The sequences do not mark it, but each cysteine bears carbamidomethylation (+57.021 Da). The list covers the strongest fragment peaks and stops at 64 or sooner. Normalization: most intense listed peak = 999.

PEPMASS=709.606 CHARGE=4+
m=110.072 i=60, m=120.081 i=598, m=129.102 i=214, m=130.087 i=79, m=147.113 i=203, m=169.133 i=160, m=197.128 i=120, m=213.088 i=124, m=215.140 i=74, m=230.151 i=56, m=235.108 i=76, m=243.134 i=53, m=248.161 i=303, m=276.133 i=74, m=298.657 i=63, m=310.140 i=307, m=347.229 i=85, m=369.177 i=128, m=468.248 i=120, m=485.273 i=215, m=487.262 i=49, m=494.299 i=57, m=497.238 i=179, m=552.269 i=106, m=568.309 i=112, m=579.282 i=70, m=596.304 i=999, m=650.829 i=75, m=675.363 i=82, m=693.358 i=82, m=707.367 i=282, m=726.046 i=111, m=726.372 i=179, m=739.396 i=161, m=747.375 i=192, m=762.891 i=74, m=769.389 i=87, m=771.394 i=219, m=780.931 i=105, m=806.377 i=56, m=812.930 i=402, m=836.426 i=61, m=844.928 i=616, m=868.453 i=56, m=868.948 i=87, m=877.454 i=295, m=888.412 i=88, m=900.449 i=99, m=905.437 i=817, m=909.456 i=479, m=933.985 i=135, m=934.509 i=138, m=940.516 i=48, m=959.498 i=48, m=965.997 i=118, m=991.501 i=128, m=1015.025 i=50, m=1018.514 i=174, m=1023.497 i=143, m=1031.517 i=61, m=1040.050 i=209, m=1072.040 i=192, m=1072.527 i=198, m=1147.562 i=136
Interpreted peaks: 147.113 is y1, 248.161 is y2, 347.229 is y3, 494.299 is y4, 769.389 is y6, 650.829 is y10++, 707.367 is y11++, 771.394 is y12++, 844.928 is y13++, 909.456 is y14++, 965.997 is y15++, 1023.497 is y16++, 1072.040 is y17++, 747.375 is y18+++, 197.128 is b2, 468.248 is b5, 596.304 is b6, 693.358 is b7, 905.437 is b9, 1018.514 is b10, 1147.562 is b11, 129.102 is y1-H2O, 130.087 is y1-NH3, 230.151 is y2-H2O, 675.363 is y11-CH4SO++, 739.396 is y12-CH4SO++, 762.891 is y12-NH3++, 812.930 is y13-CH4SO++, 836.426 is y13-NH3++, 877.454 is y14-CH4SO++, 900.449 is y14-H2O++, 991.501 is y16-CH4SO++, 579.282 is b6-NH3, 888.412 is b9-NH3, 169.133 is a2, 568.309 is a6, 213.088 is int(PD), 215.140 is int(IE-CO), 243.134 is int(IE), 276.133 is int(FQ), 310.140 is int(PPD), 369.177 is int(PVGD), 497.238 is int(PVGDQ), 552.269 is int(PPDIE), 120.081 is Imm-F
Interpretation: VPVGDQPPDIEFQIRDM(ox)LM(ox)QFVTK
Reliability: very likely, 95%
Modifications: oxidation on M17 and oxidation on M19 | Molecular formula: C126H199N31O39S2 | Calculated monoisotopic mass: 2834.3983 Da | Bonds covered: 16 of 23 | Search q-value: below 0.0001 | Residues whose order the peaks leave open: V1-P2, V3-D5, R15-L18, M19-Q20

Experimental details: Organisms in this study: Homo sapiens and Mus musculus. Experimental condition: strain: C57BL/6; material: cerebellum; genotype: Sacs knockout; extract: whole tissue lysate (8 M urea); method: Orbitrap Exploris 480. The proteins were cleaved with trypsin. Ion dissociation was performed by HCD.